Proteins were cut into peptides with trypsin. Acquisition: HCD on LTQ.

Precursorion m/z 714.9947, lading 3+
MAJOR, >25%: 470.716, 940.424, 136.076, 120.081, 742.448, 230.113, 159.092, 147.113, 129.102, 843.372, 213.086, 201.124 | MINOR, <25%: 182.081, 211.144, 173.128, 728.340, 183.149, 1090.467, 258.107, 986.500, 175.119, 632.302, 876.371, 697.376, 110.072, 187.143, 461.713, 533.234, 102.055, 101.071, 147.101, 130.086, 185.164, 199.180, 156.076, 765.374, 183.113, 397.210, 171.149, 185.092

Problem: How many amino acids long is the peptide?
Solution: 19 amino acid residues.

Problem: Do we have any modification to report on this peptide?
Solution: No modification to report.

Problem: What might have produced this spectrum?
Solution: AGEFQVEDVDIPDTTESYK [99%]

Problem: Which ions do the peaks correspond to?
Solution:
147.113,y1 +K
397.210,y3 +SY
728.340,y6 +TTE
843.372,y7 +D
940.424,y8 +P
470.716,y8^2+
258.107,b3 +AGE
533.234,b5 +FQ
632.302,b6 +V
876.371,b8 +ED
1090.467,b10 +VD
129.102,y1-H2O
130.086,y1-NH3
461.713,y8-H2O^2+
101.071,a2
230.113,a3
183.149,IP-CO internal
185.092,PD-CO internal
211.144,IP internal
213.086,PD internal
102.055,imm E
120.081,imm F
136.076,imm Y

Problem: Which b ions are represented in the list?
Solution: b3, b5, b6, b8 and b10.

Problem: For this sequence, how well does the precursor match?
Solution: The calculated value is m/z 714.9953, and the resulting error is -0.8 ppm.